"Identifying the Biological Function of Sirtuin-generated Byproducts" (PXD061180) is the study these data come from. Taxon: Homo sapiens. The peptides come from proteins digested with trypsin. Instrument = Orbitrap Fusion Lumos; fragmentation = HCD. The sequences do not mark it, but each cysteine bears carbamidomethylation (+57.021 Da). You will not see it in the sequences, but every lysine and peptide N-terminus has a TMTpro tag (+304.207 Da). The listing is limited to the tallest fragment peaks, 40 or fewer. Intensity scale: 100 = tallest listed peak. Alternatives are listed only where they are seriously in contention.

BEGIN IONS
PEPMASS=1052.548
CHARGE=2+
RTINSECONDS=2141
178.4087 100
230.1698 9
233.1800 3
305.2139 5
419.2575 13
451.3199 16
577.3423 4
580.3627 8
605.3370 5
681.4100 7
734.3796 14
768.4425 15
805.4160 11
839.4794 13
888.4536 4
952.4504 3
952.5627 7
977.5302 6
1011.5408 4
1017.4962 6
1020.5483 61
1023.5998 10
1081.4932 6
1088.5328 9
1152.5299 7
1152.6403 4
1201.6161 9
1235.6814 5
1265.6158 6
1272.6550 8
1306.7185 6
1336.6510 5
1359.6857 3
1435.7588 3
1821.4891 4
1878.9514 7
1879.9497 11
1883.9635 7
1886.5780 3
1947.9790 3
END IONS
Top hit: NWEAM[Oxidation]EALASTEK
Conf.: confident
Also possible: n/a
Modifications: oxidation on M5
Elemental formula: C79[13C]14H148N18[15N]4O30S
Intensity explained: 64%
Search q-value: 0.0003
Organism: Homo sapiens
Measured neutral mass: 2103.081 Da
Order not shown by the fragments: none
Explained peaks: tag ion 305.21 | b1 419.26 | y1 451.32 | a2 577.34 | y2 580.36 | b2 605.34 | y3 681.41 | b3 734.38 | y4 768.44 | b4 805.42 | y5 839.48 | b5-CH4SO 888.45 | b5 952.45 | y6 952.56 | b6-CH4SO 1017.50 | parent-CH4SO++ 1020.55 | y7 1023.60 | b6 1081.49 | b7-CH4SO 1088.53 | b7 1152.53 | y8 1152.64 | b8-CH4SO 1201.62 | y9-CH4SO 1235.68 | b8 1265.62 | b9-CH4SO 1272.66 | y10-CH4SO 1306.72 | b9 1336.65 | b10-CH4SO 1359.69 | y11-CH4SO 1435.76